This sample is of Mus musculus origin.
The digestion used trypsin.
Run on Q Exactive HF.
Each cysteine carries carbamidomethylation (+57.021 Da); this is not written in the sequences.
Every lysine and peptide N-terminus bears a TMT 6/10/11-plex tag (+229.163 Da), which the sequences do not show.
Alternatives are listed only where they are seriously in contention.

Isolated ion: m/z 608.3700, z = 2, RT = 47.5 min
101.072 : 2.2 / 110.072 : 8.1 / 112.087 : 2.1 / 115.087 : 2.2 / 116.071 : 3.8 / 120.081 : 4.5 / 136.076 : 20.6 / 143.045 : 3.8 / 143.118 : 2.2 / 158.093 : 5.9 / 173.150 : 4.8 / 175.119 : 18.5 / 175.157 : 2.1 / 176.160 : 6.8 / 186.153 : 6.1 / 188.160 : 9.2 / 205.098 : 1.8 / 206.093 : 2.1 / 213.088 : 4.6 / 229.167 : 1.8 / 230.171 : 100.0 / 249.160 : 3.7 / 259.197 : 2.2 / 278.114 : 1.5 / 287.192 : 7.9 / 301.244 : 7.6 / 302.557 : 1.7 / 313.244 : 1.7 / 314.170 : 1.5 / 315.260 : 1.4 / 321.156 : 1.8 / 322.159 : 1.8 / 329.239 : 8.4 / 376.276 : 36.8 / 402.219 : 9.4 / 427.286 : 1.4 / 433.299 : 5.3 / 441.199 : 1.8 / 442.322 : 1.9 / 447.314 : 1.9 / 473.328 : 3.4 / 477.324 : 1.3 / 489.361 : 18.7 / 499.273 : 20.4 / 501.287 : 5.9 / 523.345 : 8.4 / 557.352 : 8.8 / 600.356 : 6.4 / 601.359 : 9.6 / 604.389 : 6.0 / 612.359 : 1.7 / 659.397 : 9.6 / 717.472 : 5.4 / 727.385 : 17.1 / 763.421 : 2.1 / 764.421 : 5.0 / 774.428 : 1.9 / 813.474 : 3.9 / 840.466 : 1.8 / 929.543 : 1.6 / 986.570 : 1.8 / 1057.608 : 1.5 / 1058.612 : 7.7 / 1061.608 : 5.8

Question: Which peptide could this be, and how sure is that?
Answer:
1) GPDIDIK	0.90

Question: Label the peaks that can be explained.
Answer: 230.171 whole tag | 259.197 a1 | 287.192 b1 | 376.276 y1 | 441.199 internal PDID | 489.361 y2 | 499.273 b3 | 604.389 y3 | 612.359 b4 | 717.472 y4 | 727.385 b5 | 840.466 b6 | 929.543 y6

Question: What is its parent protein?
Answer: AHNAK nucleoprotein (Ahnak, E9Q616), residues 1349 to 1355.